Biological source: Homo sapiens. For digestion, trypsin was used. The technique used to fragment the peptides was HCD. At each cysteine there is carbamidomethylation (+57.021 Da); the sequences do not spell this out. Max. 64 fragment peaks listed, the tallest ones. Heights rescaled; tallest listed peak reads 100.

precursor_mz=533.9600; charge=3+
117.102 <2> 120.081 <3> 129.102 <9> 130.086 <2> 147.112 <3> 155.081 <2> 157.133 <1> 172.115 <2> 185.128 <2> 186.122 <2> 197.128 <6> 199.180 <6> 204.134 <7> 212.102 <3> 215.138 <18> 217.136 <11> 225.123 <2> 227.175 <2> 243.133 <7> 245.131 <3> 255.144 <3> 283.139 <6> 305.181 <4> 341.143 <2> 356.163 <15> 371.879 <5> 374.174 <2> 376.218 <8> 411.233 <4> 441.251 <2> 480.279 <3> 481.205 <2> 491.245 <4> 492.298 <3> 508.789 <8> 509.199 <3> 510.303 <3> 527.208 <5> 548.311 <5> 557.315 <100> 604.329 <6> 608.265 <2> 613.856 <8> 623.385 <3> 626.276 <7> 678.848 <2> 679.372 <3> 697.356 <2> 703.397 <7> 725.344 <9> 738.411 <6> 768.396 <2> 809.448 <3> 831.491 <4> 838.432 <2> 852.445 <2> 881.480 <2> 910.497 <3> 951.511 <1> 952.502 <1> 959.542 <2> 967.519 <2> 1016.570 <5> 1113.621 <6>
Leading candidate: ELMIPGGAKVIDATGK - high, 99%
PTMs: none
Elemental formula: C70H122N18O22S
Monoisotopic mass: 1598.8702 Da
Intensity explained: 73%
Bond coverage: 13 of 15
Protein: Dihydropyrimidinase-related protein 5 (DPYSL5, Q9BPU6)
Protein positions: 41-56
Species: Homo sapiens
Order not shown by the fragments: E1-L2, G7-A8
Fragment ions:
117.102 <2>(?) 120.081 <3>(?) 129.102 <9>(y1-H2O) 130.086 <2>(y1-NH3) 147.112 <3>(y1) 155.081 <2>(internal PG) 157.133 <1>(?) 172.115 <2>(?) 185.128 <2>(?) 186.122 <2>(y2-H2O) 197.128 <6>(?) 199.180 <6>(?) 204.134 <7>(y2) 212.102 <3>(internal PGG) 215.138 <18>(a2) 217.136 <11>(internal LM-CO) 225.123 <2>(b2-H2O) 227.175 <2>(?) 243.133 <7>(b2) 245.131 <3>(internal LM) 255.144 <3>(?) 283.139 <6>(internal PGGA) 305.181 <4>(y3) 341.143 <2>(?) 356.163 <15>(b3-H2O) 371.879 <5>(?) 374.174 <2>(b3) 376.218 <8>(y4) 411.233 <4>(internal PGGAK) 441.251 <2>(?) 480.279 <3>(y10++) 481.205 <2>(?) 491.245 <4>(y5) 492.298 <3>(?) 508.789 <8>(y11++) 509.199 <3>(?) 510.303 <3>(internal PGGAKV) 527.208 <5>(?) 548.311 <5>(y12-H2O++) 557.315 <100>(y12++) 604.329 <6>(y6) 608.265 <2>(?) 613.856 <8>(y13++) 623.385 <3>(?) 626.276 <7>(?) 678.848 <2>(?) 679.372 <3>(y14++) 697.356 <2>(?) 703.397 <7>(y7) 725.344 <9>(?) 738.411 <6>(?) 768.396 <2>(?) 809.448 <3>(?) 831.491 <4>(y8) 838.432 <2>(?) 852.445 <2>(?) 881.480 <2>(?) 910.497 <3>(?) 951.511 <1>(?) 952.502 <1>(?) 959.542 <2>(y10) 967.519 <2>(?) 1016.570 <5>(y11) 1113.621 <6>(y12)